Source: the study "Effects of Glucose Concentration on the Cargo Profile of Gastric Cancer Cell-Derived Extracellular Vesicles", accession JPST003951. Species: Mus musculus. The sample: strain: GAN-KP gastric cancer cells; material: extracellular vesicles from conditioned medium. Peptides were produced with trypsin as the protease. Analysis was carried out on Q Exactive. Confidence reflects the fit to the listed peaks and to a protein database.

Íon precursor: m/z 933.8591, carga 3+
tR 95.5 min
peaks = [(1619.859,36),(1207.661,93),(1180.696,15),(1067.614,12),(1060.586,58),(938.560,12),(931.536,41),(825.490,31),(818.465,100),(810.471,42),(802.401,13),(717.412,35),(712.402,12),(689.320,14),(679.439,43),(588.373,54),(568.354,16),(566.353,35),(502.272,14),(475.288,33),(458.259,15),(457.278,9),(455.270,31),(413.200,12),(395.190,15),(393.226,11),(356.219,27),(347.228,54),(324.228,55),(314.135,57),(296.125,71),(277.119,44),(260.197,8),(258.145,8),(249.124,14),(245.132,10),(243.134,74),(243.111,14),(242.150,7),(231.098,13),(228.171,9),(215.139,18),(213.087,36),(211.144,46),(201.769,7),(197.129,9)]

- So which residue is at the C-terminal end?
  Lysine (K).

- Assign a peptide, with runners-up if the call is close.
  LELPLIMLSGLPDTVFEITELQSLK
Est. probability: 99%
Close rivals: -

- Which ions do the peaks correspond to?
  818.465 = y7 | 1207.661 = y10 | 243.134 = b2 | 296.125 = int. PDT-H2O | 1060.586 = y9 | 314.135 = int. PDT | 324.228 = int. LPL | 588.373 = y5 | 347.228 = y3 | 211.144 = int. LP | 277.119 = int. FE | 679.439 = b6 | 810.471 = b7 | 931.536 = y8 | 1619.859 = y14 | 213.087 = int. PD | 566.353 = b5 | 717.412 = y6 | 475.288 = y4 | 455.270 = int. PLIM | 356.219 = b3 | 215.139 = a2 | 568.354 = int. PLIML | 1180.696 = b11 | 458.259 = y4-NH3 | 249.124 = int. FE-CO | 231.098 = int. TE | 1067.614 = b10 | 245.132 = int. IM | 457.278 = y4-H2O | 258.145 = int. LSG | 260.197 = y2 | 242.150 = int. LQ

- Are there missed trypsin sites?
  No missed sites.

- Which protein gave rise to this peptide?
  Volume-regulated anion channel subunit LRRC8C (Lrrc8c, Q8R502), residues 426 to 450.

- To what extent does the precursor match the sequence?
  With a calculated m/z of 933.8537, the error comes to +5.8 ppm.

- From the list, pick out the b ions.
  b2, b3, b5, b6, b7, b10 and b11.